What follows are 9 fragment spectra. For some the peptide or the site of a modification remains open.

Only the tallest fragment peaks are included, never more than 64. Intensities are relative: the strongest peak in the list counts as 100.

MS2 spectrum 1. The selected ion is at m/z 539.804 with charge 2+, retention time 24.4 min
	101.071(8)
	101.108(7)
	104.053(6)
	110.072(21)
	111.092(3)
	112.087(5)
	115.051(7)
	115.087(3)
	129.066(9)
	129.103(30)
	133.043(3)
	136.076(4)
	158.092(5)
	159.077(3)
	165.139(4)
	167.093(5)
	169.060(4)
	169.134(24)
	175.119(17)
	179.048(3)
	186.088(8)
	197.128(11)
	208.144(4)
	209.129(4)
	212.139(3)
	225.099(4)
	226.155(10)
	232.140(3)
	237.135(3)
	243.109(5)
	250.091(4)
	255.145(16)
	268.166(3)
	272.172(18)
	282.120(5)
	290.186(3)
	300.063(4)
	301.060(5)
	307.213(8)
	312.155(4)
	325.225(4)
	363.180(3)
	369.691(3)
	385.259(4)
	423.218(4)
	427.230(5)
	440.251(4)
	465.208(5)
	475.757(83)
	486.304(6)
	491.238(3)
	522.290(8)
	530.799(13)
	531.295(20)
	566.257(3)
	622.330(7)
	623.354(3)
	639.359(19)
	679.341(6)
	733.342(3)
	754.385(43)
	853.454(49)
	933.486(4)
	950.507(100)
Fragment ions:
ion	m/z
y1 +R	175.119
y2 +P	272.172
y3 +L	385.259
y4 +T	486.304
y5 +H(+15.99)	639.359
y6 +D	754.385
y7 +V	853.454
y7^2	427.230
y8 +P	950.507
y8^2	475.757
b2 +KP	226.155
b3 +V	325.225
b4 +D	440.251
y1-17	158.092
y2-17	255.145
y5-17	622.330
y8-17	933.486
b2-18	208.144
b2-17	209.129
b3-18	307.213
a1	101.108
precursor-18^2	530.799
precursor-17^2	531.295
internal-PV-28	169.134
internal-PV	197.128
internal-PVD	312.155
internal-PVDH(+15.99)	465.208
internal-PVDH(+15.99)T	566.257
internal-PVDH(+15.99)TL	679.341
immonium H	110.072
immonium R-17	112.087
ID: KPVDH(+15.99)TLPR [90%]
Modifications: oxidation on H5; Bond coverage: 8 of 8

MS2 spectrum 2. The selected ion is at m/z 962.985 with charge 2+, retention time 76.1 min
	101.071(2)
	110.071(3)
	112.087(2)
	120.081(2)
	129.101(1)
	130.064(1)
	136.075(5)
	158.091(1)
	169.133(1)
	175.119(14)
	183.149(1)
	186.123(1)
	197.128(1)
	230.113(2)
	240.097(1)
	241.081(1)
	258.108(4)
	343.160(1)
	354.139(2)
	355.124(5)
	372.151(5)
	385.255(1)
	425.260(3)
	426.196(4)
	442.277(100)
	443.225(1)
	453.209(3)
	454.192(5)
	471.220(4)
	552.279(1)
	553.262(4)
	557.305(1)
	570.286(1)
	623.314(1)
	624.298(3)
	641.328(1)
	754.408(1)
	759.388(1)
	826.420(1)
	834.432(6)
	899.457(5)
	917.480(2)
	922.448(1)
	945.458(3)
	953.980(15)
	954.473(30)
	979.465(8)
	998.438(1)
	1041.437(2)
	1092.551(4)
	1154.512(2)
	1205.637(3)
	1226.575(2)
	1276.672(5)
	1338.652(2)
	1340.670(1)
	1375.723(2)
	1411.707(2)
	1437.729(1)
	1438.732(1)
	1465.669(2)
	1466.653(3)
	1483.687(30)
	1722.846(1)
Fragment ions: none made
ID: unassigned

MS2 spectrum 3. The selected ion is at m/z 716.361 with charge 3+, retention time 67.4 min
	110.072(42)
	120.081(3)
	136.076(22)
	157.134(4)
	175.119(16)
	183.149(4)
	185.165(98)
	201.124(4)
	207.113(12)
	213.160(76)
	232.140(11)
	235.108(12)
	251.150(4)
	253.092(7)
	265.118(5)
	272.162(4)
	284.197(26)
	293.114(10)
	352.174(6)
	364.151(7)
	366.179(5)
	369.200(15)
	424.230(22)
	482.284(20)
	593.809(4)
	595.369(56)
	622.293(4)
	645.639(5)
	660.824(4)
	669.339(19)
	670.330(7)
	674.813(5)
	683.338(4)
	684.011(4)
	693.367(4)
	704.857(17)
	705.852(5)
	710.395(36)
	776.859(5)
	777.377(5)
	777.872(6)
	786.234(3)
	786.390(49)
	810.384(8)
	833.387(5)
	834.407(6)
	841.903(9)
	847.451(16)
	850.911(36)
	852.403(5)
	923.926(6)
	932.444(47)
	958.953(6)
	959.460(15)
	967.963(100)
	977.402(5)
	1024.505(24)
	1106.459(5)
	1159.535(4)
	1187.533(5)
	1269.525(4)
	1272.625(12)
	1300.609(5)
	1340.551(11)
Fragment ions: none made
ID: unassigned

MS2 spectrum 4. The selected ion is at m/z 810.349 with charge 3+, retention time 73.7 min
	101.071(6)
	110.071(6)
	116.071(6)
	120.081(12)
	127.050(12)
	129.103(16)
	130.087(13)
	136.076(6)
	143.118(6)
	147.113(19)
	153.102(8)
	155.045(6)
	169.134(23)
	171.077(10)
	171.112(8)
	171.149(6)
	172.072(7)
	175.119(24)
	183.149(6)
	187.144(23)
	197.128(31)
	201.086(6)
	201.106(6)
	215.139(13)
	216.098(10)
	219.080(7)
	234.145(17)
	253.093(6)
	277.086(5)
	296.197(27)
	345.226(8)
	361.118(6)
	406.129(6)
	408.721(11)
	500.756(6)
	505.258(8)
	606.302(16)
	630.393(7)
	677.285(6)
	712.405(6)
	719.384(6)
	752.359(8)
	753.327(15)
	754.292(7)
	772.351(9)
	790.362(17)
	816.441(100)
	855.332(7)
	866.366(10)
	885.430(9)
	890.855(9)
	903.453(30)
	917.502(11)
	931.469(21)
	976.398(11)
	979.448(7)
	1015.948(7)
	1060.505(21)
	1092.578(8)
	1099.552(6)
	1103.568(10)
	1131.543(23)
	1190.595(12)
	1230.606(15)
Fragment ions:
ion	m/z
y1 +K	147.113
y2 +S	234.145
y19^3	753.327
b2 +GN	172.072
b15^2	855.332
b17^2 +IE	976.398
y1-18	129.103
y1-17	130.087
b2-17	155.045
immonium Q	101.071
immonium H	110.071
immonium F	120.081
ID: GNPMSEQGVHEFQTEIEMLSK plus a calcium ion in place of two protons (+37.947 Da), site not determined [40%]

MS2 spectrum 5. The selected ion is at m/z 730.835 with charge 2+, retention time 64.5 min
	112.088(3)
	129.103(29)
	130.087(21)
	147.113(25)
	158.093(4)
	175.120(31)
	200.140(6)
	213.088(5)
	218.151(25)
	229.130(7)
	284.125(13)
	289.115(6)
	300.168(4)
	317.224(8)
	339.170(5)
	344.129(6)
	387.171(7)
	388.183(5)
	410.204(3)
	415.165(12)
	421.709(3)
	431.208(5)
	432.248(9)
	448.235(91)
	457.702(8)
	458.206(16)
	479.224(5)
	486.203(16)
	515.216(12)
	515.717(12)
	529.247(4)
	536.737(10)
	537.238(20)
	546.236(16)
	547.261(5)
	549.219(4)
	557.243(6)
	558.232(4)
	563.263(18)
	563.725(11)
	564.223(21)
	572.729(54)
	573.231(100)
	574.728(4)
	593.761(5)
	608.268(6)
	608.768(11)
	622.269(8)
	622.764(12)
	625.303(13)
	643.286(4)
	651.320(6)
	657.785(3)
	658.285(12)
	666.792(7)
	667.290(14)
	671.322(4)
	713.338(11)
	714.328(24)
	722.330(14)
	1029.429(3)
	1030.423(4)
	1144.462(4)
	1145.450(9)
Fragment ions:
ion	m/z
y1 +K	147.113
y2 +A	218.151
y3 +V	317.224
y4 +D	432.248
b3 +SSN	289.115
b4 +V	388.183
b9	1029.429
b10 +D	1144.462
y1-18	129.103
y1-17	130.087
y2-18	200.140
y7-18^2	415.165
precursor-17^2	722.330
b9+i	1030.423
ID: SSNVLLFDDDVAK plus a potassium ion in place of a proton (+37.956 Da), site not determined [90%]

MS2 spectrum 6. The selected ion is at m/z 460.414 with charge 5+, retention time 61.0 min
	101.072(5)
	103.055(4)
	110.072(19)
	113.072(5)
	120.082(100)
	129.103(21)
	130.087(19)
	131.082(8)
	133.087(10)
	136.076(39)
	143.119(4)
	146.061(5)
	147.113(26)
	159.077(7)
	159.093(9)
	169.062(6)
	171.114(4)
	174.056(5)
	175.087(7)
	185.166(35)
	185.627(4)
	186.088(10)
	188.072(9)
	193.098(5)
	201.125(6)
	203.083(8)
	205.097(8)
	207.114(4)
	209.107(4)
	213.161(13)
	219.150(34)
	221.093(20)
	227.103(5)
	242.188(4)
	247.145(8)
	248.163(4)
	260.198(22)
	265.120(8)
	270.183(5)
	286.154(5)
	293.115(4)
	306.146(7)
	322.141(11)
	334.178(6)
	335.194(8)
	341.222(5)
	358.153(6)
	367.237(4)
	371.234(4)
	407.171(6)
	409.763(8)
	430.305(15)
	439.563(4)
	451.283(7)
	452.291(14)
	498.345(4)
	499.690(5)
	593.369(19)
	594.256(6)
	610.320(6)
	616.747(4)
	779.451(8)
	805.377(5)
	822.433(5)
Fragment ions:
ion	m/z
y1 +K	147.113
y2 +T	248.163
y3 +S	335.194
y16^3	594.256
b2 +VL	213.161
b3 +G	270.183
b4 +T	371.234
y1-18	129.103
y1-17	130.087
y3-18^2	159.093
a2	185.166
a3	242.188
internal-GT-28	131.082
internal-LG-28	143.119
internal-GT	159.077
internal-LG	171.114
internal-GY-28	193.098
internal-LS	201.125
internal-FG	205.097
internal-GY	221.093
internal-GTF	306.146
internal-GYH	358.153
immonium H	110.072
immonium F	120.082
immonium Y	136.076
ID: VLGTFGYHAPEYAM(+15.99)TGTLSTK plus a calcium ion in place of two protons (+37.947 Da), site not determined [40%]

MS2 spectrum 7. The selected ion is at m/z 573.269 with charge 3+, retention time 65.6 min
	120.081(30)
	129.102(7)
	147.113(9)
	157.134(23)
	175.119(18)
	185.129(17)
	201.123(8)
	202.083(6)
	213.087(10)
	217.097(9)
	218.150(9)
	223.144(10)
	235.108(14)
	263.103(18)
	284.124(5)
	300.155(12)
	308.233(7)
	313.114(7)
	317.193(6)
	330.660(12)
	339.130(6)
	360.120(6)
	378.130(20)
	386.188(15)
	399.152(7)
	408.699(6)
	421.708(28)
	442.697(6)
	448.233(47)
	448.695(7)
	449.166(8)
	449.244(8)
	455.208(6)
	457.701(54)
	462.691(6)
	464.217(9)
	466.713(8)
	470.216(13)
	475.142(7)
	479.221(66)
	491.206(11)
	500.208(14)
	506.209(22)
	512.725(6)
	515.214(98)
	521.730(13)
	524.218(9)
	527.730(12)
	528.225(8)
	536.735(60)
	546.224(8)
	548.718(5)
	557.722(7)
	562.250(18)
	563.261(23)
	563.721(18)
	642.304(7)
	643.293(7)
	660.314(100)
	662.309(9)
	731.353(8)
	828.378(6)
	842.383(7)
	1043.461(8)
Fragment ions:
ion	m/z
y1 +R	175.119
y3 +AA	317.193
y4 +M	448.233
y5 +D	563.261
y6 +P	660.314
y6^2	330.660
y7 +A	731.353
y10 +SN(-17.03)Q	1043.461
b2 +IA	185.129
b3 +D	300.155
b5 +FD	562.250
y6-18	642.304
y6-17	643.293
y8-17	842.383
a2	157.134
internal-APD	284.124
internal-SN(-17.03)Q	313.114
internal-DFD	378.130
internal-ADFD	449.166
immonium F	120.081
ID: IADFDLSN(-17.03)QAPDMAAR [35%] / IADFDLSNQ(-17.03)APDMAAR [35%]
The site of the modification is ambiguous.

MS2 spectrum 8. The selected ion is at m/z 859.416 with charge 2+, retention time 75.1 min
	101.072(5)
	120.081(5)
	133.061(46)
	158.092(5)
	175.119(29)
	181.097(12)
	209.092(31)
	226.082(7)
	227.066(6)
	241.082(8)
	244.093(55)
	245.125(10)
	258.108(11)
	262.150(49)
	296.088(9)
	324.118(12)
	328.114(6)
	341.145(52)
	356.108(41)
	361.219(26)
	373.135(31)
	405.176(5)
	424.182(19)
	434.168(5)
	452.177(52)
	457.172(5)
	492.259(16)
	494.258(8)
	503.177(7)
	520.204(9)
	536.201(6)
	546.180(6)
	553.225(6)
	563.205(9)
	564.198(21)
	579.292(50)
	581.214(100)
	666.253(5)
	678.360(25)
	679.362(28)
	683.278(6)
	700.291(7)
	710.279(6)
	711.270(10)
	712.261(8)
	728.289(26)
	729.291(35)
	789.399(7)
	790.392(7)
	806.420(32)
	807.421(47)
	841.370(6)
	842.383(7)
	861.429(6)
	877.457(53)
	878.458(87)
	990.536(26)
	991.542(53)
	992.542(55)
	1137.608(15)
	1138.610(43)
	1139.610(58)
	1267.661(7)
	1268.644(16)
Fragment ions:
ion	m/z
y1 +R	175.119
y2 +S	262.150
y3 +V	361.219
y4 +M	492.259
y5 +S	579.292
y6 +V	678.360
y7 +Q	806.420
y8 +A	877.457
y9 +L	990.536
y10 +F	1137.608
b3 +QPD	341.145
b4 +Q(-17.03)	452.177
b5 +E	581.214
b6 +F	728.289
b7 +L	841.370
y1-17	158.092
y2-17	245.125
y7-17	789.399
b2-17	209.092
b3-17	324.118
b4-18	434.168
b5-18	563.205
b5-17	564.198
b6-18	710.279
a1	101.072
a4	424.182
a5	553.225
a6	700.291
internal-DQ(-17.03)	227.066
internal-Q(-17.03)E	241.082
internal-DQ(-17.03)E	356.108
internal-DQ(-17.03)EF	503.177
immonium F	120.081
ID: QPDQ(-17.03)EFLAQVSMVSR [65%] / Q(-17.03)PDQEFLAQVSMVSR [5%]
The site of the modification is ambiguous.

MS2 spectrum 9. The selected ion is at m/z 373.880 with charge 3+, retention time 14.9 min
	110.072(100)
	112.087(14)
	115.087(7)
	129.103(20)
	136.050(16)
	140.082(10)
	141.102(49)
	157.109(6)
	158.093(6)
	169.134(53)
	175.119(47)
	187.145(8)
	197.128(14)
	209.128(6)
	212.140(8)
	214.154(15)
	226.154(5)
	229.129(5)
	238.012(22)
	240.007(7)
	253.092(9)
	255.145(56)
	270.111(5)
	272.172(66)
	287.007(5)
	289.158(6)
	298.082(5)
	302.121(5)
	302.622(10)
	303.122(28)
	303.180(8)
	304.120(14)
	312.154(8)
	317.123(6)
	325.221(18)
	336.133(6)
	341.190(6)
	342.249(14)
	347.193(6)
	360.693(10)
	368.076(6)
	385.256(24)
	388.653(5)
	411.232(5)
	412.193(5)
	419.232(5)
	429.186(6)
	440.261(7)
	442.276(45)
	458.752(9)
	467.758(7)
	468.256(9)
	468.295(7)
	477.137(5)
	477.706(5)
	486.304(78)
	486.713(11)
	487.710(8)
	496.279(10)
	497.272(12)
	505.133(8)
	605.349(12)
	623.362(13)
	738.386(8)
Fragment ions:
ion	m/z
y1 +R	175.119
y2 +P	272.172
y3 +L	385.256
y4 +T	486.304
y5 +H	623.362
y6 +D	738.386
y7^2 +V	419.232
y8^2 +P	467.758
b4	497.272
y1-18	157.109
y1-17	158.093
y2-17	255.145
y4-18	468.295
y5-18	605.349
y5-18^2	303.180
y6-18^2	360.693
y8-18^2	458.752
internal-PV-28	169.134
internal-PV	197.128
internal-DH	253.092
internal-PVD	312.154
immonium H	110.072
immonium R-17	112.087
ID: K(+57.02)PVDHTLPR [35%] / KPVD(+57.02)HTLPR [30%] / (+57.02)-KPVDHTLPR [5%]
The site of the modification is ambiguous.

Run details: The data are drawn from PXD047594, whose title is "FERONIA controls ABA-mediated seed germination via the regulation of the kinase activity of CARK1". Derived from Arabidopsis thaliana. IP pull-down proteins on beads denatured in GdmCl, filter-aided trypsin digestion (10 kDa), C18 stage-tip desalting; nanoLC C18 90 min gradient on Q Exactive HF-X, positive DDA top-20 HCD. The sample: material: immunoprecipitated protein; extract: immunoprecipitation, tryptic digest. Digestion enzyme: trypsin. Dissociation method: HCD.